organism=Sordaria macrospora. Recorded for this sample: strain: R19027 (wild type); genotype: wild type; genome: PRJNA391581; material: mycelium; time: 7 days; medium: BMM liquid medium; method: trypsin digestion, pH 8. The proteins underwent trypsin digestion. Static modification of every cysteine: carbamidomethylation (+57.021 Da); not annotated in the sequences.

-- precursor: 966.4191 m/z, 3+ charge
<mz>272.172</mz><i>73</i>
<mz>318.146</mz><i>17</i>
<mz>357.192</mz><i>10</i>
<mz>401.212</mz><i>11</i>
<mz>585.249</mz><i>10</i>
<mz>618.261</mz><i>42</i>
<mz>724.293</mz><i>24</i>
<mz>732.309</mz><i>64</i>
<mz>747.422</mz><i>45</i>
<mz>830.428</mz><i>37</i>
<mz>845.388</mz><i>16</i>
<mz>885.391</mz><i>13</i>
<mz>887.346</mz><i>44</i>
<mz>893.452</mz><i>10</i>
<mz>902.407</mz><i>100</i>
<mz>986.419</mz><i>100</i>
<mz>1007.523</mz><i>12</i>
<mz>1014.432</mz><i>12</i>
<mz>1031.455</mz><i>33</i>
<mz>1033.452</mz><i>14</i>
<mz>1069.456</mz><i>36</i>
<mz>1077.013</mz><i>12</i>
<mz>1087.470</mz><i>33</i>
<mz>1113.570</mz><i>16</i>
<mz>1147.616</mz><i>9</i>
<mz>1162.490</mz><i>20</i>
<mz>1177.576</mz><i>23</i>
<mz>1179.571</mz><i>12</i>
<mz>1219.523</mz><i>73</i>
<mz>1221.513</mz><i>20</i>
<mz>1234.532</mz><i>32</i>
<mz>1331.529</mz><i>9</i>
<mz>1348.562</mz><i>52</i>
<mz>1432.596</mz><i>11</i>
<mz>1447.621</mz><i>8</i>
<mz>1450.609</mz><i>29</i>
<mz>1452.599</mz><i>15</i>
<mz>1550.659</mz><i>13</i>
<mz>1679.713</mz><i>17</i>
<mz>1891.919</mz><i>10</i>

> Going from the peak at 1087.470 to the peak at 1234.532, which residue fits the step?
The interval measures 147.062 and matches phenylalanine (F), residue mass 147.068.

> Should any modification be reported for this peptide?
No, none to report.

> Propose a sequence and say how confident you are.
HGLEDGDYVTFSEVEGMEGLNGCEPR
Confidence in the match: secure, 99%
Other possibilities: nothing close

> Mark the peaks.
272.172 -> y2, 401.212 -> y3, 618.261 -> y5, 724.293 -> b7, 732.309 -> y6, 845.388 -> y7, 885.391 -> y8-NH3, 887.346 -> b8, 902.407 -> y8, 986.419 -> b9, 1014.432 -> y9-NH3, 1031.455 -> y9, 1069.456 -> b10-H2O, 1087.470 -> b10, 1162.490 -> y10, 1219.523 -> y11, 1234.532 -> b11, 1331.529 -> y12-NH3, 1348.562 -> y12, 1432.596 -> b13-H2O, 1447.621 -> y13, 1450.609 -> b13

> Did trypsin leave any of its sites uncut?
Missed sites: 0.

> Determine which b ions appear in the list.
b7, b8, b9, b10, b11 and b13.

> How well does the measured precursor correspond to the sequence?
m/z calculated: 966.4166. Resulting error: +2.6 ppm.